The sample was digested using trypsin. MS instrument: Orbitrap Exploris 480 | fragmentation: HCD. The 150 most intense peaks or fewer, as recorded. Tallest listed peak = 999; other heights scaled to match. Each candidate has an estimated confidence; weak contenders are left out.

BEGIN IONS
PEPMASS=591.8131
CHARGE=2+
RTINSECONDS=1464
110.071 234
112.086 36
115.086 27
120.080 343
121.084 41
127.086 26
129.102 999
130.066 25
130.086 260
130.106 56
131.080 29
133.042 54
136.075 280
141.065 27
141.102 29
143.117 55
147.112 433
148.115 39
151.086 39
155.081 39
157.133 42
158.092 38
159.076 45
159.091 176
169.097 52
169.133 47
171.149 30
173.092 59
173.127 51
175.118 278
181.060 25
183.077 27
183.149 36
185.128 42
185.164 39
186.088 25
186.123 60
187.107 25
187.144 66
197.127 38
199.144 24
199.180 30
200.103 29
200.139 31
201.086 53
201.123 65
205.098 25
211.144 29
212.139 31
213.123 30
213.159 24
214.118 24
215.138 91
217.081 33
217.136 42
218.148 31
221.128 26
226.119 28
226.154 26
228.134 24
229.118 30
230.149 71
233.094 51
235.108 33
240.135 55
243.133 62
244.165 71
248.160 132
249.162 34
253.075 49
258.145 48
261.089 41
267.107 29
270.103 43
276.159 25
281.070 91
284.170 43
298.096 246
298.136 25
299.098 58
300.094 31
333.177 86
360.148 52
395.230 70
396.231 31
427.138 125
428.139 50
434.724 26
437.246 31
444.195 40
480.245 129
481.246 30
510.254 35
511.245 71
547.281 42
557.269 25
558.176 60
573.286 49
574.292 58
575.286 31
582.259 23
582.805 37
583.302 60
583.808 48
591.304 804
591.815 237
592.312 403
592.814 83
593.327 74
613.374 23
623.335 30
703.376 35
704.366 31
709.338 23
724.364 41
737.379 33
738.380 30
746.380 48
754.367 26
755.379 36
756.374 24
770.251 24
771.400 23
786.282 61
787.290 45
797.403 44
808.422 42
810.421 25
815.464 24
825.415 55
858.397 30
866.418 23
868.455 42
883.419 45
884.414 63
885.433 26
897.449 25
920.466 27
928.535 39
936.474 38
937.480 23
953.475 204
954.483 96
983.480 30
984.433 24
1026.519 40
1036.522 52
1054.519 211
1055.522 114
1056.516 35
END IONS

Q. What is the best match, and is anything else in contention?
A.
1. KTGATMLFGEK (prob. 0.99)

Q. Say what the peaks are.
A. 129.102 y1-18, 147.112 y1, 120.080 immonium F, 130.086 y1-17, 591.815 p^2, 1054.519 y10, 953.475 y9, 480.245 y4, 1055.522 y10+i, 954.483 y9+i, 333.177 y3, 230.149 b2, 583.302 p-17^2, 130.106 y1-18+i, 825.415 y7, 1036.522 b10, 583.808 p-17^2+i, 258.145 y2-18, 724.364 y6, 121.084 immonium F+i, 148.115 y1+i, 582.805 p-18^2, 703.376 b7, 212.139 b2-18, 481.246 y4+i, 213.123 b2-17, 221.128 b5-18^2, 276.159 y2
Looks chimeric with: C(+57.02)HEMIDFTK, charge 2, m/z 590.76; its peaks: 248.160 y2, 298.096 b2, 395.230 y3, 427.138 b3, 510.254 y4, 558.176 b4, 623.335 y5, 883.419 y7